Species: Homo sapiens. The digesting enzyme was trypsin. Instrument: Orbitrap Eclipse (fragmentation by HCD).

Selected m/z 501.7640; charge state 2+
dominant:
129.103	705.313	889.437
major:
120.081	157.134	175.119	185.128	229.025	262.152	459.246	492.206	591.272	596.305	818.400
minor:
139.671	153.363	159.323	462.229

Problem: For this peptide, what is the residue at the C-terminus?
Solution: R, that is, arginine.

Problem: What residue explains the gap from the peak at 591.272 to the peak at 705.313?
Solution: It works out to 114.041, which fits asparagine (N) (residue mass 114.043).

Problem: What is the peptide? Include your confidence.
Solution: IALNVDDSR
Match confidence: firm

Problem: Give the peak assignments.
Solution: 157.134 is a2, 175.119 is y1, 185.128 is b2, 262.152 is y2, 492.206 is y4, 591.272 is y5, 705.313 is y6, 818.400 is y7, 889.437 is y8